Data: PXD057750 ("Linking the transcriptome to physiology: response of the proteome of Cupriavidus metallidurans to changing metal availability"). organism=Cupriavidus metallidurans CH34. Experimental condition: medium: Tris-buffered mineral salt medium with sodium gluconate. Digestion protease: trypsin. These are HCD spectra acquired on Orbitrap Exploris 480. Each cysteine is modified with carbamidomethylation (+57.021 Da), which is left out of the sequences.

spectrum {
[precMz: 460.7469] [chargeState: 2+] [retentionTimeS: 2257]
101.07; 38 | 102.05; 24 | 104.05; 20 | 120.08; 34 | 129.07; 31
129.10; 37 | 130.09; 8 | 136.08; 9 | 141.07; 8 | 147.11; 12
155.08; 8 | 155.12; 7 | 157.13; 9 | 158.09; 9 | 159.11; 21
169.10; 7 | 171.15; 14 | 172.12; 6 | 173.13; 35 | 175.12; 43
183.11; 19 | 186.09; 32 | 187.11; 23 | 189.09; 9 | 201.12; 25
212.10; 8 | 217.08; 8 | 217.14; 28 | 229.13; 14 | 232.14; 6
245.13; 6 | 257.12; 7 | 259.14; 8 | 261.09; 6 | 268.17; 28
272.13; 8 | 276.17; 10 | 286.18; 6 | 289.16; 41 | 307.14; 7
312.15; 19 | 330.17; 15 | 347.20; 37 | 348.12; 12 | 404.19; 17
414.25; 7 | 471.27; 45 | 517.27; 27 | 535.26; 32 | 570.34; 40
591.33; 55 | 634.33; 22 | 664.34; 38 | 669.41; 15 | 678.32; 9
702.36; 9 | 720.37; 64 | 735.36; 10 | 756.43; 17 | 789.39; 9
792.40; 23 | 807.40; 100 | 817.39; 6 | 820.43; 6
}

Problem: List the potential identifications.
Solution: LSEMIATR (confident, 99%)

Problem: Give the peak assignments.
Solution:
  102.05 immonium E
  104.05 immonium M
  158.09 y1-NH3
  173.13 a2
  175.12 y1
  183.11 b2-H2O
  201.12 b2
  259.14 y2-NH3
  268.17 internal-IAT-H2O
  276.17 y2
  286.18 internal-IAT
  312.15 b3-H2O
  347.20 y3
  348.12 internal-SEM
  591.33 y5
  702.36 y6-H2O
  720.37 y6
  789.39 y7-H2O
  807.40 y7

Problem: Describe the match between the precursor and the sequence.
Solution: Taking 460.7471 as the calculated m/z, the error equals -0.5 ppm.

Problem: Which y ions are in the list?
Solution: y1, y2, y3, y5, y6 and y7.

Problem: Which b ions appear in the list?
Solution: b2.

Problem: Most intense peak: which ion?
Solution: That peak, m/z 807.40, is y7: the last 7 residues (SEMIATR), charge 1+.